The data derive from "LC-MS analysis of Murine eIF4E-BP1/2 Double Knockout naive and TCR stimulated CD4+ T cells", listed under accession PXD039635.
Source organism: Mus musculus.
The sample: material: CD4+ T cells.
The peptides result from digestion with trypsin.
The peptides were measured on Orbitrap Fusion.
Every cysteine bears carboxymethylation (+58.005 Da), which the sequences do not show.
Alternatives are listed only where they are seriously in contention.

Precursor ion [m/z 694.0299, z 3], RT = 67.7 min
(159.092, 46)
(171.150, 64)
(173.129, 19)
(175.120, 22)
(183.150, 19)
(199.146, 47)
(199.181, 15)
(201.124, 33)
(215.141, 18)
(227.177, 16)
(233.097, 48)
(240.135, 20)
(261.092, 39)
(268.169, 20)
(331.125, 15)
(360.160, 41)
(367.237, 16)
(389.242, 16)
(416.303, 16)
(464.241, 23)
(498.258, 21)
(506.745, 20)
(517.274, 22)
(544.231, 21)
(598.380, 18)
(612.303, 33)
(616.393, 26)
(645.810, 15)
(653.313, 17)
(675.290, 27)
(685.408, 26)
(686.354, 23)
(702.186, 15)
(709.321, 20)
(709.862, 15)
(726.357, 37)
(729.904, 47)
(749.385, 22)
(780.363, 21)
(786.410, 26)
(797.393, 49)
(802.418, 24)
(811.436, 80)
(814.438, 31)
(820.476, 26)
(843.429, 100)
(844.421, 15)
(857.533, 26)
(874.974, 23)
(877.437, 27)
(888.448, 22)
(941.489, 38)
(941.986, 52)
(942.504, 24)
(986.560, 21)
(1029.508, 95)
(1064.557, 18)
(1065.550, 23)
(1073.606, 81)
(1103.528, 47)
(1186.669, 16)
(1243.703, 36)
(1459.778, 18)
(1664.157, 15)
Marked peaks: 175.120 is y1, 416.303 is y3, 616.393 is y5, 857.533 is y7, 986.560 is y8, 1073.606 is y9, 1186.669 is y10, 1243.703 is y11, 729.904 is y14(2+), 811.436 is y15(2+), 941.489 is y17(2+), 199.146 is b2, 360.160 is b3, 598.380 is y5-18, 802.418 is y15-18(2+), 171.150 is a2, 941.986 is y17(2+)+i
Best match: VVCVYGGTGISEQIAELKR
Match probability: 0.99
Could also be: none in contention
PTMs: only the fixed ones | Theoretical neutral mass: 2079.0670 Da | Error: +0.4 ppm | Matched intensity: 34% | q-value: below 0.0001 | From protein: Probable ATP-dependent RNA helicase DDX46 (Ddx46, Q569Z5) | Measured neutral mass: 2079.068 Da